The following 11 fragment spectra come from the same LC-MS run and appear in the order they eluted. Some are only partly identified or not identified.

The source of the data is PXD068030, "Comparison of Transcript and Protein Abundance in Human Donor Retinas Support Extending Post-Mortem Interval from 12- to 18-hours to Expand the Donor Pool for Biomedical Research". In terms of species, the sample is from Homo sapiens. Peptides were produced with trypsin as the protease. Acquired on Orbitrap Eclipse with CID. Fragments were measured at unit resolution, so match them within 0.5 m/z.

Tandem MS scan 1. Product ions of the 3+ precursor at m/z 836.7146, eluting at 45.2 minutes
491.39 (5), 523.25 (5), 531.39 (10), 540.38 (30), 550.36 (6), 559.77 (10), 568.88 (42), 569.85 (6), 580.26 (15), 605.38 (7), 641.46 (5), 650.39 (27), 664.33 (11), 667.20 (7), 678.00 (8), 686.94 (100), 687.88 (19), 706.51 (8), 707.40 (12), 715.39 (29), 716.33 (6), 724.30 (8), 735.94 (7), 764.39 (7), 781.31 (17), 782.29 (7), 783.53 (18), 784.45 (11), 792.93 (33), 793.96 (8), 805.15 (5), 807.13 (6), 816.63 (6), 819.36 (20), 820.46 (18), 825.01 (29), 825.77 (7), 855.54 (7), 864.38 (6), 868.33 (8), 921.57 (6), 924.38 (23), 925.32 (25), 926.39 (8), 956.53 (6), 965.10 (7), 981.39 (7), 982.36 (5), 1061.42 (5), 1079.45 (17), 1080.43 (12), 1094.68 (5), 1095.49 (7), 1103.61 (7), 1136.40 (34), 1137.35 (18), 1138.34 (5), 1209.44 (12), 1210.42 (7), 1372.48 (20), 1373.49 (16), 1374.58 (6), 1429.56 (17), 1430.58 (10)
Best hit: [+304.2071]-NMGGPYGGGNYGPGGSGGSGGYGGR[+14.0157]
Certainty: probable, 85%
Other candidates: other (unlikely, 15%)
Formula: C99[13C]7H155N31[15N]2O36S
Precursor mass error: +0.4 ppm
Taxon: Homo sapiens
Order not shown by the fragments: N1-M2, P5-Y6, P13-G14, G21-Y22, G23-R25
Fragment matches:
| m/z | ion |
|---|---|
| 523.25 | y5+ |
| 531.39 | y13-H2O++ |
| 540.38 | y13++ |
| 550.36 | b2+ |
| 559.77 | y14-H2O++ |
| 568.88 | y14++ |
| 580.26 | y6+ |
| 650.39 | y15++ |
| 664.33 | b4+ |
| 667.20 | y7+ |
| 686.94 | b11++ |
| 707.40 | y16++ |
| 715.39 | b12++ |
| 724.30 | y8+ |
| 735.94 | y17++ |
| 781.31 | y9+ |
| 782.29 | y9+ M+1 |
| 792.93 | y19++ |
| 864.38 | b16++ |
| 868.33 | y10+ |
| 921.57 | b18++ |
| 924.38 | b6+ |
| 925.32 | y11+ |
| 926.39 | y11+ M+1 |
| 965.10 | b19++ |
| 981.39 | b7+ |
| 1061.42 | y13-H2O+ |
| 1079.45 | y13+ |
| 1080.43 | y13+ M+1 |
| 1095.49 | b9+ |
| 1103.61 | b22++ |
| 1136.40 | y14+ |
| 1137.35 | y14+ M+1 |
| 1209.44 | b10+ |
| 1210.42 | b10+ M+1 |
| 1372.48 | b11+ |
| 1373.49 | b11+ M+1 |
| 1429.56 | b12+ |
| 1430.58 | b12+ M+1 |

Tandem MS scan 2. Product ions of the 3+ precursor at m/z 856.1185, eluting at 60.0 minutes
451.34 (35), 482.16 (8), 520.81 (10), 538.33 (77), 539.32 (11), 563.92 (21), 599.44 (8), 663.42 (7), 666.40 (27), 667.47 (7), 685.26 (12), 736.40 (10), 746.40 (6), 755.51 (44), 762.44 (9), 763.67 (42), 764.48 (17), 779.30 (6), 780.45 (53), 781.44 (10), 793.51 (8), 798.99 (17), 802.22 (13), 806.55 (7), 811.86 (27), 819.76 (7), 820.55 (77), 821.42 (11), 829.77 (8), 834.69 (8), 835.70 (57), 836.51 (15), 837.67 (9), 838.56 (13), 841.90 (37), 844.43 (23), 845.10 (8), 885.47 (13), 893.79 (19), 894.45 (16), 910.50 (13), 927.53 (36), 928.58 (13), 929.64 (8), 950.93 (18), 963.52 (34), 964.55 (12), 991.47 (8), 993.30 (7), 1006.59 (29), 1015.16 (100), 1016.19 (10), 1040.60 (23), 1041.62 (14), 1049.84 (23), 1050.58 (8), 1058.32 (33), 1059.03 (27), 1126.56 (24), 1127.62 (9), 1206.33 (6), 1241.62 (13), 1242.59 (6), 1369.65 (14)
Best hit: [+304.2071]-TSNEVQYDQR[+0.9840]LFNQSK[+304.2071]
Certainty: probable, 90%
Formula: C99[13C]14H178N26[15N]4O37
Precursor mass error: +0.6 ppm
Taxon: Homo sapiens
Order not shown by the fragments: T1-E4, V5-Q6
Fragment matches:
| m/z | ion |
|---|---|
| 451.34 | y1+ |
| 520.81 | y6++ |
| 538.33 | y2+ |
| 539.32 | y2+ M+1 |
| 563.92 | b7++ |
| 599.44 | y7++ |
| 663.42 | y8++ |
| 666.40 | y3+ |
| 667.47 | y3+ M+1 |
| 685.26 | b9++ |
| 736.40 | b4+ |
| 762.44 | y4-H2O+ |
| 763.67 | b10++ |
| 780.45 | y4+ |
| 781.44 | y4+ M+1 |
| 793.51 | y10-H2O++ |
| 811.86 | b11-NH3++ or b11-H2O++ |
| 820.55 | b11++ |
| 910.50 | y5-NH3+ |
| 927.53 | y5+ |
| 928.58 | y5+ M+1 |
| 950.93 | b13++ |
| 963.52 | b6+ |
| 964.55 | b6+ M+1 |
| 1015.16 | b14++ |
| 1040.60 | y6+ |
| 1041.62 | y6+ M+1 |
| 1058.32 | b15++ |
| 1126.56 | b7+ |
| 1127.62 | b7+ M+1 |
| 1241.62 | b8+ |
| 1242.59 | b8+ M+1 |
| 1369.65 | b9+ |

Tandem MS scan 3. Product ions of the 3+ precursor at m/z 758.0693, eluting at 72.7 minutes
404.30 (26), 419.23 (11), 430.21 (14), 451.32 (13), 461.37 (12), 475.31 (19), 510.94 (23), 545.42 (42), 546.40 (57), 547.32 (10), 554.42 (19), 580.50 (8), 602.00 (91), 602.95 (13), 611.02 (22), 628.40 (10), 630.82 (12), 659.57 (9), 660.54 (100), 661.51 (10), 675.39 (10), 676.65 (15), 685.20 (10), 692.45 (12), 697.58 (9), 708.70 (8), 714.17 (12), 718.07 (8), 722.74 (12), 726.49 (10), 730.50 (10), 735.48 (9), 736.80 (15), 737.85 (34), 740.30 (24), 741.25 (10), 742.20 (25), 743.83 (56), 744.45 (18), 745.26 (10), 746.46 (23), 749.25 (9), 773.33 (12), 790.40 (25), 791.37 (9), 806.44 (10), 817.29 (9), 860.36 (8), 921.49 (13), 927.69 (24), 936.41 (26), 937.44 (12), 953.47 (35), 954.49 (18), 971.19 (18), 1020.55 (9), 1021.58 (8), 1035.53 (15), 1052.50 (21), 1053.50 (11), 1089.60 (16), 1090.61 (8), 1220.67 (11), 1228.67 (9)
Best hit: [+304.2071]-YGPIADVSIVYDQQSR[+0.9840]R
Certainty: probable, 85%
Other candidates: other (unlikely, 15%)
Formula: C94[13C]7H159N25[15N]2O32
Precursor mass error: +1.8 ppm
Taxon: Homo sapiens
Order not shown by the fragments: Y1-I4, R16-R17
Fragment matches:
| m/z | ion |
|---|---|
| 419.23 | y3+ |
| 545.42 | b8-H2O++ |
| 554.42 | b8++ |
| 602.00 | b9-H2O++ |
| 611.02 | b9++ |
| 660.54 | b10++ |
| 675.39 | y5+ |
| 676.65 | y11++ |
| 735.48 | b4+ |
| 742.20 | b11++ |
| 773.33 | y6-NH3+ |
| 790.40 | y6+ |
| 791.37 | y6+ M+1 |
| 806.44 | b5+ |
| 921.49 | b6+ |
| 927.69 | b14++ |
| 936.41 | y7-NH3+ |
| 937.44 | y7-NH3+ M+1 |
| 953.47 | y7+ |
| 954.49 | y7+ M+1 |
| 971.19 | b15++ |
| 1020.55 | b7+ |
| 1052.50 | y8+ |
| 1053.50 | y8+ M+1 |
| 1220.67 | b9+ |

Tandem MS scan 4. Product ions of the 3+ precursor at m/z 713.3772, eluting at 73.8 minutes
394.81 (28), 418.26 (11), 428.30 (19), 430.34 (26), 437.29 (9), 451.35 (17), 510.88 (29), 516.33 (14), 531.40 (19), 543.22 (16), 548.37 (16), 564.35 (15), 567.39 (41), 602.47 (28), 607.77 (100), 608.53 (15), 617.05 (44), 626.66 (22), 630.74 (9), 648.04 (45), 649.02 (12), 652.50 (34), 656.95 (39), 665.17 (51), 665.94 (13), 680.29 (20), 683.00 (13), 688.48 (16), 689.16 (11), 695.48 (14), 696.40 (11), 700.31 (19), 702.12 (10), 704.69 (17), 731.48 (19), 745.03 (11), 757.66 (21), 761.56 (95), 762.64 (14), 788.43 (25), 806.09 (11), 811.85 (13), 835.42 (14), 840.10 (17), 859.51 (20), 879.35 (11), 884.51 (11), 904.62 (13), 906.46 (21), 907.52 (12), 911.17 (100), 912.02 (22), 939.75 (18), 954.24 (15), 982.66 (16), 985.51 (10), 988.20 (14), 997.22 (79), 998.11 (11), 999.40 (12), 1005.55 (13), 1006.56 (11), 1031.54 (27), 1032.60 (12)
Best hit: [+304.2071]-THSDQFLVAFK[+100.0160]EVGR
Certainty: probable, 90%
Formula: C90[13C]7H149N23[15N]2O29
Precursor mass error: -1.4 ppm
Taxon: Homo sapiens
Order not shown by the fragments: T1-H2, S3-Q5, F10-K11
Fragment matches:
| m/z | ion |
|---|---|
| 437.29 | b5++ |
| 510.88 | b6++ |
| 543.22 | b2+ |
| 567.39 | b7++ |
| 617.05 | b8++ |
| 652.50 | b9++ |
| 688.48 | y5+ or y11-H2O++ |
| 835.42 | y6+ |
| 840.10 | b11++ |
| 904.62 | b12++ |
| 906.46 | y7+ |
| 907.52 | y7+ M+1 |
| 954.24 | b13++ |
| 982.66 | b14++ |
| 1005.55 | y8+ |

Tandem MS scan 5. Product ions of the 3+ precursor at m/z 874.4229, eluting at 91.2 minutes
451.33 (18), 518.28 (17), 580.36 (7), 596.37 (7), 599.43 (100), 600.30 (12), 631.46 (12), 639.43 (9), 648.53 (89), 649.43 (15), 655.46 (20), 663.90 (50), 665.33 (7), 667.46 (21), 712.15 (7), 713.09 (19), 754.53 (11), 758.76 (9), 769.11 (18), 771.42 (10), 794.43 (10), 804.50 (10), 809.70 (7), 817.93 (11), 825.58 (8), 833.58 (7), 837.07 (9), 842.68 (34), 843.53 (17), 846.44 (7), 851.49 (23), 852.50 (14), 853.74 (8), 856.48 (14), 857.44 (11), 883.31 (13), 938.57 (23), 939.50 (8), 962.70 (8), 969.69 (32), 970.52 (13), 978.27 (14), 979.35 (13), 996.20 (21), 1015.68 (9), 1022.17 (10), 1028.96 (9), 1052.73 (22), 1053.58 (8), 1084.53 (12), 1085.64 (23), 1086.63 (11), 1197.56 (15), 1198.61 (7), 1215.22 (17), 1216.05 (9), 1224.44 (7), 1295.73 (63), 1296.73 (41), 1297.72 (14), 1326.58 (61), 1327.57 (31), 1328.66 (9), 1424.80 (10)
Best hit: [+304.2071]-Q[+0.9840]C[+57.0215]C[+57.0215]ESNLEPLFSGYIETLR
Certainty: probable, 90%
Other candidates: [+304.2071]-QC[+57.0215]C[+57.0215]ESN[+0.9840]LEPLFSGYIETLR (unlikely, 10%)
Formula: C107[13C]7H178N26[15N]2O38S2
Precursor mass error: -0.2 ppm
Order not shown by the fragments: Q1-E4, S5-N6, P9-L10, E16-L18
Fragment matches, taking the likeliest candidate:
| m/z | ion |
|---|---|
| 518.28 | y4+ |
| 599.43 | b7++ or y10++ |
| 631.46 | y5+ |
| 648.53 | y11++ |
| 663.90 | b8++ |
| 713.09 | y12++ |
| 769.11 | b10++ |
| 794.43 | y6+ |
| 842.68 | b11++ |
| 851.49 | y7+ |
| 852.50 | y7+ M+1 |
| 883.31 | b4+ |
| 938.57 | y8+ |
| 939.50 | y8+ M+1 |
| 996.20 | b14++ |
| 1052.73 | b15++ |
| 1084.53 | b6+ |
| 1085.64 | y9+ |
| 1086.63 | y9+ M+1 |
| 1197.56 | b7+ |
| 1215.22 | b18-H2O++ |
| 1224.44 | b18++ |
| 1295.73 | y11+ |
| 1296.73 | y11+ M+1 |
| 1326.58 | b8+ |
| 1327.57 | b8+ M+1 |
| 1424.80 | y12+ |

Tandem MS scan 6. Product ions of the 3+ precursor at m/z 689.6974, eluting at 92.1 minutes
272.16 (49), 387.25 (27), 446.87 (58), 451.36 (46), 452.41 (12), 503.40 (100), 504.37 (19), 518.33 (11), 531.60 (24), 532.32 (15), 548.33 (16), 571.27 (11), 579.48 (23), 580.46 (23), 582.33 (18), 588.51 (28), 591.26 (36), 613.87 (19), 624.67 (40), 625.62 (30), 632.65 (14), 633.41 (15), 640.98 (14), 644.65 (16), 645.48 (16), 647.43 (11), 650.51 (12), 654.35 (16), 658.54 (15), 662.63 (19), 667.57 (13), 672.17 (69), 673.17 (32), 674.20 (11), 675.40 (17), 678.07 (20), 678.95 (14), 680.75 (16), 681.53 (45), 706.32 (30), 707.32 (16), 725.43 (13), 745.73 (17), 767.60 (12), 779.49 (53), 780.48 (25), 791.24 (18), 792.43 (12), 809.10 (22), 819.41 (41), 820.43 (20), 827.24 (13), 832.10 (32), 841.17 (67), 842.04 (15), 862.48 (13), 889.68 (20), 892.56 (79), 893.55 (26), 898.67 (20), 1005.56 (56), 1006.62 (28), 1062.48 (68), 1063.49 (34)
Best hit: [+304.2071]-TMLELIN[+0.9840]QLDGFDPR
Certainty: likely, 70%
Other candidates: [+304.2071]-TMLELINQ[+0.9840]LDGFDPR (unlikely, 25%)
Taxon: Homo sapiens
Fragment matches, taking the likeliest candidate:
| m/z | ion |
|---|---|
| 272.16 | y2+ |
| 387.25 | y3+ |
| 588.51 | y10++ |
| 591.26 | y5+ |
| 624.67 | b8++ |
| 650.51 | b3+ |
| 681.53 | b9++ |
| 706.32 | y6+ |
| 707.32 | y6+ M+1 |
| 767.60 | b11++ |
| 779.49 | b4+ |
| 780.48 | b4+ M+1 |
| 819.41 | y7+ |
| 820.43 | y7+ M+1 |
| 841.17 | b12++ |
| 889.68 | b13-H2O++ |
| 892.56 | b5+ |
| 893.55 | b5+ M+1 |
| 898.67 | b13++ |
| 1005.56 | b6+ |
| 1006.62 | b6+ M+1 |
| 1062.48 | y9+ |
| 1063.49 | y9+ M+1 |

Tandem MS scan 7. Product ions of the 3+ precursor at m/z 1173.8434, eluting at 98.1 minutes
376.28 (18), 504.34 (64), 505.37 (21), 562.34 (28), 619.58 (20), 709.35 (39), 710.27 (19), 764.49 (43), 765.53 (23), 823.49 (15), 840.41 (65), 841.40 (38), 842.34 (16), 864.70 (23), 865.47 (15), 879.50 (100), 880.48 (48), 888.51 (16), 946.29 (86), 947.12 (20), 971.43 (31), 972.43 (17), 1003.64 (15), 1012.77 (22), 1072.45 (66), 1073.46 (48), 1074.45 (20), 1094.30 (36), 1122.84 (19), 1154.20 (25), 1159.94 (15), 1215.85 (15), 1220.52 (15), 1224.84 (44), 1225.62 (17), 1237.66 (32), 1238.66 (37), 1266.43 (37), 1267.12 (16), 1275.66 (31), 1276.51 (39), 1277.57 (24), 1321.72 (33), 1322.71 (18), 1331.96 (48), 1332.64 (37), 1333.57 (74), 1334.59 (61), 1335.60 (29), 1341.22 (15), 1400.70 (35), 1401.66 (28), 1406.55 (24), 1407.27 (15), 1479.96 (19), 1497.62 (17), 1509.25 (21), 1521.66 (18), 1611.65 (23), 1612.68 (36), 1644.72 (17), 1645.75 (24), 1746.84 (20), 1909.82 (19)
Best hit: [+304.2071]-AQPYDPNFYDETYDYGGFTMMFDDR[+0.9840]R
Certainty: probable, 85%
Other candidates: [+304.2071]-AQPYDPNFYDETYDYGGFTMMFDDRR[+0.9840] (unlikely, 5%)
Formula: C152[13C]7H216N34[15N]2O51S2
Precursor mass error: +1.5 ppm
Taxon: Homo sapiens
Order not shown by the fragments: P3-Y4, P6-F8, D10-E11, T12-Y13, G17-F18, D23-R26
Fragment matches, taking the likeliest candidate:
| m/z | ion |
|---|---|
| 376.28 | b1+ |
| 504.34 | b2+ |
| 505.37 | b2+ M+1 |
| 562.34 | y4+ |
| 709.35 | y5+ |
| 710.27 | y5+ M+1 |
| 764.49 | b4+ |
| 765.53 | b4+ M+1 |
| 840.41 | y6+ |
| 841.40 | y6+ M+1 |
| 879.50 | b5+ |
| 880.48 | b5+ M+1 |
| 971.43 | y7+ |
| 972.43 | y7+ M+1 |
| 1003.64 | b14-H2O++ |
| 1012.77 | b14++ |
| 1072.45 | y8+ |
| 1073.46 | y8+ M+1 |
| 1094.30 | b15++ |
| 1122.84 | b16++ |
| 1215.85 | y19++ or b18-H2O++ |
| 1220.52 | b8-NH3+ |
| 1224.84 | b18++ |
| 1237.66 | b8+ |
| 1276.51 | y10+ |
| 1277.57 | y10+ M+1 |
| 1333.57 | y11+ |
| 1334.59 | y11+ M+1 |
| 1400.70 | b9+ |
| 1401.66 | b9+ M+1 |
| 1406.55 | b21++ |
| 1479.96 | b22++ |
| 1497.62 | b10-H2O+ |
| 1611.65 | y13+ |
| 1644.72 | b11+ |

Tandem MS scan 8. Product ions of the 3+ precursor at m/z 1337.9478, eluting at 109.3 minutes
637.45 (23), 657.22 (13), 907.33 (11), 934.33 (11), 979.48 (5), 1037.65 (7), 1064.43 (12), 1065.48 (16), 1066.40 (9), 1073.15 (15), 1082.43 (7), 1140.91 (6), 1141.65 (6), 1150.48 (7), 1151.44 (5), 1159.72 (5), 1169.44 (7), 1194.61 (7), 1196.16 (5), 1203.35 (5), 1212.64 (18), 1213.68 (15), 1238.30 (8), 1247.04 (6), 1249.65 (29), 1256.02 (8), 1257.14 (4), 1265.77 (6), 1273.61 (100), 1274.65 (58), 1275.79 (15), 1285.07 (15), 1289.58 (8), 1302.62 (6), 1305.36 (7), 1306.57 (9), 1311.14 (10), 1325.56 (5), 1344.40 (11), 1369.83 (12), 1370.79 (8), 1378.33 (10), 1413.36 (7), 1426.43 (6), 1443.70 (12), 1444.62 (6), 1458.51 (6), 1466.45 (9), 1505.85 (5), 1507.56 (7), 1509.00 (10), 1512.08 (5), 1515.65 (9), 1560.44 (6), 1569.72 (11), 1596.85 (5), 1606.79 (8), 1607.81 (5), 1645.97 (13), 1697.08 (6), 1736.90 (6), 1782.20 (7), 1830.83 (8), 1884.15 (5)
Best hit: [+304.2071]-AAGDDEAMFIDENFC[+57.0215]TALEYGLPPTAGWGM[+15.9949]GIDR via the M+1 peak
Certainty: likely, 80%
Other candidates: other (unlikely, 20%)
Fragment matches:
| m/z | ion |
|---|---|
| 637.45 | y12++ |
| 907.33 | y8+ |
| 934.33 | b7+ |
| 1065.48 | b8+ |
| 1066.40 | b8+ M+1 |
| 1073.15 | b17-H2O++ |
| 1212.64 | b9+ |
| 1213.68 | b9+ M+1 |
| 1273.61 | y12+ |
| 1274.65 | y12+ M+1 |
| 1325.56 | b10+ |
| 1369.83 | b22++ |
| 1443.70 | y14+ |
| 1444.62 | y14+ M+1 |
| 1569.72 | b12+ |
| 1606.79 | y15+ |
| 1607.81 | y15+ M+1 |
| 1830.83 | b14+ |

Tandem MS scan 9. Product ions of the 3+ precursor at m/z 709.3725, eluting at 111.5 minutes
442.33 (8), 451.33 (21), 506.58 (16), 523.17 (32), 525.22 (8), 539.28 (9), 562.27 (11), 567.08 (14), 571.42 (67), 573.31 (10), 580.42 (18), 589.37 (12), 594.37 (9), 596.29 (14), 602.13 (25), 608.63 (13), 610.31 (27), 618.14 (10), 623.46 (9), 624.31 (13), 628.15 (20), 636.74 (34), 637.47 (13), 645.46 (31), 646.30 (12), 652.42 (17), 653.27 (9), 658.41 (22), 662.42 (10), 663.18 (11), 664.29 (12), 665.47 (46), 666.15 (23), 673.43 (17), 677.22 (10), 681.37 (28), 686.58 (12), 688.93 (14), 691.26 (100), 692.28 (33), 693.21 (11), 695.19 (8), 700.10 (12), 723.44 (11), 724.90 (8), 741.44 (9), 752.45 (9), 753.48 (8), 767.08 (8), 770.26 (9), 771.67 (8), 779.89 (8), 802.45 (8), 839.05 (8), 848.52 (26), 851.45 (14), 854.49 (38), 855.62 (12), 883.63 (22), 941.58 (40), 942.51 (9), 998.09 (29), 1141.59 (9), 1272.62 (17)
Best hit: [+304.2071]-YNTSIEEMPLNVADLI
Certainty: probable, 90%
Formula: C88[13C]7H153N19[15N]2O31S
Precursor mass error: +0.9 ppm
Taxon: Homo sapiens
Order not shown by the fragments: Y1-S4, P9-V12, A13-D14
Fragment matches:
| m/z | ion |
|---|---|
| 571.42 | b7++ |
| 636.74 | b8++ |
| 665.47 | b3-H2O+ |
| 752.45 | b4-H2O+ |
| 770.26 | b4+ |
| 848.52 | b12++ |
| 854.49 | y8+ |
| 855.62 | y8+ M+1 |
| 883.63 | b5+ |
| 941.58 | b14++ |
| 998.09 | b15++ |
| 1141.59 | b7+ |
| 1272.62 | b8+ |

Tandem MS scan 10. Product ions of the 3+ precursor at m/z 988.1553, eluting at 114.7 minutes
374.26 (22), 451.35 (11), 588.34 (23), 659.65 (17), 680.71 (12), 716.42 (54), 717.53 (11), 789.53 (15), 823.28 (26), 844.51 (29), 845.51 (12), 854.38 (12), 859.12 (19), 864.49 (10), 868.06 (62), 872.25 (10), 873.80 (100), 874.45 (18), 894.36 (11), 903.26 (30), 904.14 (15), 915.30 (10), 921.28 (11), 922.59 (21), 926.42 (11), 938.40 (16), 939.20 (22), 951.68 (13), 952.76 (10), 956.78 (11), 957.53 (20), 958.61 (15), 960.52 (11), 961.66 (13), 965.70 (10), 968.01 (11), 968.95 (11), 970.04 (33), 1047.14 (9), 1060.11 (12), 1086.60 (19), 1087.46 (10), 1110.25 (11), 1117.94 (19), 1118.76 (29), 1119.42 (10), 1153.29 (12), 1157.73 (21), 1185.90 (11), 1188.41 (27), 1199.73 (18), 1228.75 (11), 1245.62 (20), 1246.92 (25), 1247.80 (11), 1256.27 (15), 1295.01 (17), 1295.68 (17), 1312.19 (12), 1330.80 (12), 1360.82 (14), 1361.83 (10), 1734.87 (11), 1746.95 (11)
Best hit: [+304.2071]-WGLQDN[+0.9840]DLLDQMAAELQQDVAQR
Certainty: likely, 75%
Other candidates: [+304.2071]-WGLQDNDLLDQ[+0.9840]MAAELQQDVAQR (unlikely, 10%); other (unlikely, 15%)
Taxon: Homo sapiens
Fragment matches, taking the likeliest candidate:
| m/z | ion |
|---|---|
| 374.26 | y3+ |
| 588.34 | y5+ |
| 716.42 | y6+ |
| 717.53 | y6+ M+1 |
| 789.53 | b4+ |
| 844.51 | y7+ |
| 845.51 | y7+ M+1 |
| 868.06 | b12++ |
| 915.30 | y16++ |
| 939.20 | b14++ |
| 957.53 | y8+ |
| 958.61 | y8+ M+1 |
| 1060.11 | b16++ |
| 1086.60 | y9+ |
| 1157.73 | y10+ |
| 1188.41 | b18++ |
| 1228.75 | y11+ |
| 1245.62 | b19++ |
| 1330.80 | b21++ |
| 1360.82 | b9+ |
| 1361.83 | b9+ M+1 |
| 1734.87 | b12+ |

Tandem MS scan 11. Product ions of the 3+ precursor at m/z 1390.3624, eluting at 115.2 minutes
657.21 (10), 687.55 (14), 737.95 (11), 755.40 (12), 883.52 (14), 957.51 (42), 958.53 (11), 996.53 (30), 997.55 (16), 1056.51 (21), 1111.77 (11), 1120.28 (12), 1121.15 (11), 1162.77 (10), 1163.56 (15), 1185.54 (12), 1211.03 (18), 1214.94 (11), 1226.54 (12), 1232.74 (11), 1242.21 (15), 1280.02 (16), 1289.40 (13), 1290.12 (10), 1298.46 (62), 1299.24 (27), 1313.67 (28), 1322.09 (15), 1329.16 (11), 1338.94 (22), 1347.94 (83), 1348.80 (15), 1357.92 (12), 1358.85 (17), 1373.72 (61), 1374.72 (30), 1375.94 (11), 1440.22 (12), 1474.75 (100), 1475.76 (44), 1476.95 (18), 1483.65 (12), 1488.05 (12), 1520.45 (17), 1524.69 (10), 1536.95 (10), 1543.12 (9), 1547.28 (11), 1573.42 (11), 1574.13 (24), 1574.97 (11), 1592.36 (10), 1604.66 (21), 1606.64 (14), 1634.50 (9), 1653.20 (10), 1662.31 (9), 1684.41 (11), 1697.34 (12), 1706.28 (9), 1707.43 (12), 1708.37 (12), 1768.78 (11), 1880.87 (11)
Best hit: [+304.2071]-ASEYQLN[+0.9840]DSAGYYLSDLERLVTPGYVPTEQDVLR via the M+2 peak
Certainty: probable, 85%
Other candidates: other (unlikely, 15%)
Formula: C179[13C]7H285N43[15N]2O63
Taxon: Homo sapiens
Order not shown by the fragments: A1-Y4, N7-D8, A10-Y12, Y13-L14, S15-V21, P23-Y25, P27-R34
Fragment matches:
| m/z | ion |
|---|---|
| 687.55 | y12++ |
| 737.95 | y13++ |
| 755.40 | b4+ |
| 883.52 | b5+ |
| 957.51 | y8+ |
| 958.53 | y8+ M+1 |
| 996.53 | b6+ |
| 997.55 | b6+ M+1 |
| 1056.51 | y9+ |
| 1226.54 | b8+ |
| 1313.67 | b9+ |
| 1373.72 | y12+ |
| 1374.72 | y12+ M+1 |
| 1474.75 | y13+ |
| 1475.76 | y13+ M+1 |
| 1547.28 | b25-H2O++ |
| 1604.66 | b12+ |
| 1880.87 | b14+ |